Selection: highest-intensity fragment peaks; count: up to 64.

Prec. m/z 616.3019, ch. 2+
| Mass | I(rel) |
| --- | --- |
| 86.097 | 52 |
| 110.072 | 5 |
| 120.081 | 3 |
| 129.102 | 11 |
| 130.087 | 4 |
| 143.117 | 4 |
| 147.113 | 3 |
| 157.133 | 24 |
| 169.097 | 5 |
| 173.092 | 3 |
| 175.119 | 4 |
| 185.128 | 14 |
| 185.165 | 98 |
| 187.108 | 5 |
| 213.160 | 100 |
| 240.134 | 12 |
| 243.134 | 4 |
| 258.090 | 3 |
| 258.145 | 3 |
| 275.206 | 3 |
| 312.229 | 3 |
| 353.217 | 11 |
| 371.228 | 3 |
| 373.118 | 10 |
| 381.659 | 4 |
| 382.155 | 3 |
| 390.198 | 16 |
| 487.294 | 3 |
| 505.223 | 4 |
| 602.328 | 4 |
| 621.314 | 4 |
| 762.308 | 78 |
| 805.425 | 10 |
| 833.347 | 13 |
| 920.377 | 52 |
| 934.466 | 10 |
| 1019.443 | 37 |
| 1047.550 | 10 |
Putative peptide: VLVSAPC(+57.02)DGADK (0.99)
Modified residues: carbamidomethylation on C7
Elemental formula: C51H86N14O19S
Precursor error: -1.8 ppm
Intensity explained: 81%
Bonds covered: 7 of 11
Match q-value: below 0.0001
From protein: Glyceraldehyde 3-phosphate dehydrogenase (CCNA_03358, A0A0H3CEP3)
Location: 119-130
Assignments: 213.160: b2; 185.165: a2; 762.308: y7; 86.097: imm. L/I; 920.377: y9; 1019.443: y10; 390.198: y4; 833.347: y8; 240.134: internal-VSA-H2O; 129.102: y1-H2O; 373.118: internal-PC(+57.02)D; 187.108: internal-VS; 169.097: internal-AP; 505.223: y5; 130.087: y1-NH3; 381.659: y7(2+); 147.113: y1; 258.090: internal-PC(+57.02); 312.229: b3; 371.228: internal-LVSA; 258.145: internal-VSA

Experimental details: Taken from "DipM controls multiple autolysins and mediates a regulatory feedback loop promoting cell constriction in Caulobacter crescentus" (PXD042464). Organism: Caulobacter vibrioides. The study maps protein interaction partners of the cell-division regulator DipM and its autolysin targets in Caulobacter crescentus by crosslinking co-immunoprecipitation and mass spectrometry. These runs belong to the SdpA-FLAG bait experiment, in which the FLAG-tagged lytic transglycosylase SdpA is compared with an untagged SdpA control strain. The sample was digested using trypsin. Instrument used: Q Exactive Plus. Fragmentation used: HCD.